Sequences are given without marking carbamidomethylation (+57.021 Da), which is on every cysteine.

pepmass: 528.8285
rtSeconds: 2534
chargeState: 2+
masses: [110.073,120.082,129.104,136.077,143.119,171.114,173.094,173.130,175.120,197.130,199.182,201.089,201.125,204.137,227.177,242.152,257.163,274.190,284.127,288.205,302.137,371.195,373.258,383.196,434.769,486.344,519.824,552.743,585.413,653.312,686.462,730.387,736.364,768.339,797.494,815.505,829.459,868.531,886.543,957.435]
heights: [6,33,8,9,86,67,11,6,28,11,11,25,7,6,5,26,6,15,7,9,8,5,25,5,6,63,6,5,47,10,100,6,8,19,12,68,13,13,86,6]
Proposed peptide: GLAETVLVVR
Confidence in the match: 99%
Monoisotopic mass: 1055.6339 Da | Backbone bonds with an ion: 8 of 9 | From protein: Amine oxidase [copper-containing] 3 (AOC3, Q16853) | Location: 454-463 | Measured neutral mass: 1055.642 Da | Stretches of unproven order: G1-L2
Annotation: 175.12 (y1), 274.19 (y2), 373.26 (y3), 486.34 (y4), 585.41 (y5), 686.46 (y6), 815.51 (y7), 886.54 (y8), 171.11 (b2), 242.15 (b3), 371.20 (b4), 257.16 (y2-NH3), 797.49 (y7-H2O), 868.53 (y8-H2O), 434.77 (y8-H2O^2), 143.12 (a2), 519.82 (prec-H2O^2), 173.09 (int AE-CO), 173.13 (int TV-CO), 201.09 (int AE), 201.13 (int TV), 284.13 (int AET-H2O), 302.14 (int AET)

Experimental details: The specimen is from Homo sapiens. The experiment used HCD for fragmentation.